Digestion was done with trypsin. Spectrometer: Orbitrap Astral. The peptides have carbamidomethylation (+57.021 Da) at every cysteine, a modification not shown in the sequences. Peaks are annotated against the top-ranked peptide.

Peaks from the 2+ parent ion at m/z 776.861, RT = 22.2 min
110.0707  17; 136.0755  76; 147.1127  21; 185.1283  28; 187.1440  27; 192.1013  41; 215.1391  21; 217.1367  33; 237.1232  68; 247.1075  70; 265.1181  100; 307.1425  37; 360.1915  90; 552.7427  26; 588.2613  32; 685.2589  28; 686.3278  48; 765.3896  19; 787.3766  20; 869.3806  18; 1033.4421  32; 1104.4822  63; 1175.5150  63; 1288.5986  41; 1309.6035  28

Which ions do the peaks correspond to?
y1 +K at 147.1127; y2 +C at 307.1425; y5 +HEI at 686.3278; y6 +T at 787.3766; y8 +DM at 1033.4421; y9 +A at 1104.4822; y9^2+ at 552.7427; y10 +A at 1175.5150; y10^2+ at 588.2613; y11 +L at 1288.5986; b2 +YT at 265.1181; b2-18 at 247.1075; b3-18 at 360.1915; a2 at 237.1232; internal-LA at 185.1283; internal-TL-28 at 187.1440; internal-TL at 215.1391; immonium H at 110.0707; immonium Y at 136.0755

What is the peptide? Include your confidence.
YTLAADMTHEICK
Reliability: 99%

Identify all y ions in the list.
y1, y2, y5, y6, y8, y9, y10 and y11.

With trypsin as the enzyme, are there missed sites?
No missed cleavages.

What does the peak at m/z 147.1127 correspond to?
The identity of the m/z 147.1127 peak is y1: the last residue (K), charge 1+.

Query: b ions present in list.
b2.